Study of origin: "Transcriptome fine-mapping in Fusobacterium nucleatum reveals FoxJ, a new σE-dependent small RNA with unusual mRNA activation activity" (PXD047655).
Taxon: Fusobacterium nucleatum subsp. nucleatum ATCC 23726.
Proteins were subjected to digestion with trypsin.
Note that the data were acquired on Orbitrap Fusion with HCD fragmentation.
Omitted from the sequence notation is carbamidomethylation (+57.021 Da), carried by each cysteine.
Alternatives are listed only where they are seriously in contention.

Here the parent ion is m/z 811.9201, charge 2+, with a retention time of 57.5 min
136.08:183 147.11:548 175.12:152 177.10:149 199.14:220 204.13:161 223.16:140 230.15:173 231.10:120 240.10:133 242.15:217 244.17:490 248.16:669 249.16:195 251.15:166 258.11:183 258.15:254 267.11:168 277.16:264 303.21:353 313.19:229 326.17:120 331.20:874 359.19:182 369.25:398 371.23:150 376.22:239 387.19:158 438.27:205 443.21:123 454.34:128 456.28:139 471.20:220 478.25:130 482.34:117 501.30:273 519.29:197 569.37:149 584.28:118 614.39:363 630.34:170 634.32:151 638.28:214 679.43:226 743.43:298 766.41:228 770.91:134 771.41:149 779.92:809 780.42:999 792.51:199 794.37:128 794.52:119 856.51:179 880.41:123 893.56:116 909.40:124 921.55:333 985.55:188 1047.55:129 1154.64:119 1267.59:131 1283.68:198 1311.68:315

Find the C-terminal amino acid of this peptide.
Lysine (K).

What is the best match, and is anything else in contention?
M[Oxidation]RVQVILECTETK 99%

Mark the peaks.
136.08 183 ?
147.11 548 y1
175.12 152 ?
177.10 149 ?
199.14 220 ?
204.13 161 ?
223.16 140 ?
230.15 173 y2-H2O
231.10 120 ?
240.10 133 ?
242.15 217 ?
244.17 490 ?
248.16 669 y2
249.16 195 ?
251.15 166 ?
258.11 183 ?
258.15 254 ?
267.11 168 ?
277.16 264 ?
303.21 353 ?
313.19 229 ?
326.17 120 ?
331.20 874 ?
359.19 182 y3-H2O
369.25 398 ?
371.23 150 ?
376.22 239 ?
387.19 158 ?
438.27 205 ?
443.21 123 ?
454.34 128 ?
456.28 139 ?
471.20 220 ?
478.25 130 y4
482.34 117 ?
501.30 273 ?
519.29 197 ?
569.37 149 ?
584.28 118 ?
614.39 363 ?
630.34 170 b5
634.32 151 ?
638.28 214 y5
679.43 226 b6-CH4SO
743.43 298 b6
766.41 228 ?
770.91 134 ?
771.41 149 ?
779.92 809 precursor-CH4SO++
780.42 999 precursor-CH4SO++ 13C
792.51 199 b7-CH4SO
794.37 128 ?
794.52 119 ?
856.51 179 b7
880.41 123 y7
893.56 116 ?
909.40 124 ?
921.55 333 b8-CH4SO
985.55 188 b8
1047.55 129 ?
1154.64 119 ?
1267.59 131 ?
1283.68 198 ?
1311.68 315 b11-CH4SO

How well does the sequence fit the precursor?
Calculation gives m/z 811.9157, hence an error of +5.5 ppm.

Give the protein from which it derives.
Large ribosomal subunit protein bL33 (rpmG, Q8RHH9), residues 1 to 13.